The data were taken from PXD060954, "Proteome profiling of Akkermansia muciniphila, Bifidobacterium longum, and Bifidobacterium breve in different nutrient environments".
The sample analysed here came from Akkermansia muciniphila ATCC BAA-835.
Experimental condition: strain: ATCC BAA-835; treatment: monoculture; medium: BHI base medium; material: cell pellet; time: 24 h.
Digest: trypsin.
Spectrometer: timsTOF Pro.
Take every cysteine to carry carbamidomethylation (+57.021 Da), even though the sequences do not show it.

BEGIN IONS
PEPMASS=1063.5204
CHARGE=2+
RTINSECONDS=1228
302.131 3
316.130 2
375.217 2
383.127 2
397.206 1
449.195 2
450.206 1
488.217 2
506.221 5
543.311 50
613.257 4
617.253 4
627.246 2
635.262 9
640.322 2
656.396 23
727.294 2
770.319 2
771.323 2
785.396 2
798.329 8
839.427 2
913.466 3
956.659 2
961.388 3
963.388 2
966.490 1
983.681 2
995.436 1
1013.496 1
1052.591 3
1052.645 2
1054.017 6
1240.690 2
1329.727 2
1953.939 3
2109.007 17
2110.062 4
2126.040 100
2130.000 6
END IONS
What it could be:
1. TAEFGEYYNGPQILPAEVK [very high]
Mass error: -5.0 ppm
Matched intensity: 74%
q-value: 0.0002
Protein: Ketol-acid reductoisomerase (NADP(+)) (ilvC, B2URB8)
Order taken from the database: T1-A2, N9-I13, P15-A16, E17-K19
Assigned peaks:
b3: 302.131
y3: 375.217
int. PAEV: 397.206
b4: 449.195
b5-H2O: 488.217
b5: 506.221
y5: 543.311
b6-H2O: 617.253
b6: 635.262
y6: 656.396
b7: 798.329
y15++: 839.427
b8: 961.388
y17: 1953.939
precursor: 2126.040